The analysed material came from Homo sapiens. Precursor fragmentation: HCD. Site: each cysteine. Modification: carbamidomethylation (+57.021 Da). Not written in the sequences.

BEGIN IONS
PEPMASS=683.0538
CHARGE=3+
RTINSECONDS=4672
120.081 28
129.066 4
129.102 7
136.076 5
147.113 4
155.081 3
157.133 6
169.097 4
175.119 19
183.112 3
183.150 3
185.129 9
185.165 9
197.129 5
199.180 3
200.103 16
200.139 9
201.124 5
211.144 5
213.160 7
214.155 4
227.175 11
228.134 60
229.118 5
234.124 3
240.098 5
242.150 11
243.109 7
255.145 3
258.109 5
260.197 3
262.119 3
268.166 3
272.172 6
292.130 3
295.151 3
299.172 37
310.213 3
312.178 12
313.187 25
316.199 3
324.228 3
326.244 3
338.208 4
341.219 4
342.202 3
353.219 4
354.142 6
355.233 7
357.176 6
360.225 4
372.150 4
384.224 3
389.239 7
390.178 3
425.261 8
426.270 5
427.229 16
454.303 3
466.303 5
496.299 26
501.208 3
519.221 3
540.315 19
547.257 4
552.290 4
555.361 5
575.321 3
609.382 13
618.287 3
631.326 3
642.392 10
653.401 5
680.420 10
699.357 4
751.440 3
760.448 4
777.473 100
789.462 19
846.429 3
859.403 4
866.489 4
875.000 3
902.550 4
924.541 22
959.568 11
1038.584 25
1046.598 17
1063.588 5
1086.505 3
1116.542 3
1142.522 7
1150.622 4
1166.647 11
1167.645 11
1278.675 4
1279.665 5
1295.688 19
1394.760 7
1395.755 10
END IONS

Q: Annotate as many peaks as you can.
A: 120.08 [immonium F], 157.13 [int LA-CO], 169.10 [int PA], 175.12 [y1], 185.13 [int LA], 185.17 [int LV-CO], 199.18 [int LL-CO], 200.10 [int AQ], 200.14 [a2], 201.12 [int VE-CO], 213.16 [int LV], 214.16 [int QL-CO], 227.18 [int LL], 228.13 [b2], 229.12 [int VE], 234.12 [int NF-CO], 240.10 [int EQ-H2O], 242.15 [int QL], 243.11 [int QN], 258.11 [int EQ], 262.12 [int NF], 295.15 [y2-NH3], 299.17 [b3], 312.18 [y2], 313.19 [int LAQ], 326.24 [int LLV], 342.20 [int LVE], 353.22 [int PAIA], 354.14 [int EQN-H2O], 355.23 [int QLL], 357.18 [int VEQ], 372.15 [int EQN], 389.24 [y7 2+], 390.18 [int QNF], 425.26 [y3], 426.27 [int LAQL], 427.23 [b4], 454.30 [int QLLV], 466.30 [int PAIAI], 496.30 [y4], 519.22 [int EQNF], 540.32 [b5], 609.38 [y5], 653.40 [b6], 680.42 [y6], 760.45 [y7-NH3], 777.47 [y7], 875.00 [y15 2+], 924.54 [y8], 1038.58 [y9], 1166.65 [y10], 1167.65 [y10 iso1], 1295.69 [y11], 1394.76 [y12], 1395.76 [y12 iso1]

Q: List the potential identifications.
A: [+43.0058]-ALAQLLVEQNFPAIAIHR
Conf.: 99%
Alternatives: none found

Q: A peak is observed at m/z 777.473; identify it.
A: Identity of m/z 777.473: y7 - the last 7 residues (PAIAIHR), charge 1+.

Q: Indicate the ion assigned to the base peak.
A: Ion y7 is the peak at m/z 777.473: the last 7 residues (PAIAIHR), charge 1+.

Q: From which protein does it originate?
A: ATP-dependent RNA helicase DDX39A (DDX39A, O00148), residues 301 to 318; number of other genes with the same peptide: 1.

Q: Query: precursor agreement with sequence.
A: Calculation gives m/z 683.0531, hence an error of +1.0 ppm.